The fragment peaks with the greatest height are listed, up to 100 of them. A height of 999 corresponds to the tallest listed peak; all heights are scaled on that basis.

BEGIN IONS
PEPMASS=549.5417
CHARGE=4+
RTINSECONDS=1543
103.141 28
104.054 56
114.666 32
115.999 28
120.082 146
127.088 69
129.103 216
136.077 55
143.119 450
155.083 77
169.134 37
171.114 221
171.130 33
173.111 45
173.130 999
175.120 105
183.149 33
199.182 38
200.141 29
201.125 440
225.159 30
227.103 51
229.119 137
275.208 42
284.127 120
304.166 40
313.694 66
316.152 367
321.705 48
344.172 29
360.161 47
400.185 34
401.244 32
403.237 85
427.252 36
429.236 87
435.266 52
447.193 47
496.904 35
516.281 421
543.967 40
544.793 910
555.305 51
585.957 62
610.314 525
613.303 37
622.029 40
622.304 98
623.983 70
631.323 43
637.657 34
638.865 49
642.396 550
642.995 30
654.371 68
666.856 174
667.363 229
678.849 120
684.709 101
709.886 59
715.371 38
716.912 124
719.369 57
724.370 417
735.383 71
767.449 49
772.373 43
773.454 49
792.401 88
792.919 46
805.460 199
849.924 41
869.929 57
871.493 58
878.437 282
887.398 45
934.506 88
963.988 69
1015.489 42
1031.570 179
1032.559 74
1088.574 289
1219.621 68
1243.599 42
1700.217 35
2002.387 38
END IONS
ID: GLVGLGDNLLEVKDHGEQSSK [0.99]
PTMs: none
Calculated mass: 2194.1230 Da
Explained intensity: 18%
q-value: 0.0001
Source protein: CRISPR system Cmr subunit Cmr4 (DEACI_0430, A0A8S0VYA5)
Residues whose order the peaks leave open: G1-L2, V3-L5, E11-V12, H15-K21
Peak identities: y7 at 772.37, y8 at 887.40, y9 at 1015.49, y11 at 1243.60, y11++ at 622.30, y12++ at 678.85, y13++ at 735.38, y14++ at 792.40, y15++ at 849.92, y16++ at 878.44, y16+++ at 585.96, b2 at 171.11, y1-H2O at 129.10, y11-H2O++ at 613.30, y16-NH3++ at 869.93, a2 at 143.12
Apparently also in the isolation window: SLDLMGPEYPIKER, charge 3, m/z 549.95; its peaks: y1 at 175.12, b2 at 201.13, y2 at 304.17, b3 at 316.15, b4 at 429.24, y5 at 642.40, y6 at 805.46, y7 at 934.51, y9 at 1088.57, y10 at 1219.62

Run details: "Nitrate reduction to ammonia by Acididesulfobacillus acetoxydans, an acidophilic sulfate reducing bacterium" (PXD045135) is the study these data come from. The specimen is from Acididesulfobacillus acetoxydans. Recorded for this sample: strain: DSM 29876; material: cells; medium: anoxic basal medium with glycerol and yeast extract; time: mid-exponential phase; treatment: sulfate as electron acceptor (20 mM sulfate). Digestion of the proteins employed trypsin. The fragmentation method was HCD, and the measurements were made on Orbitrap Exploris 480.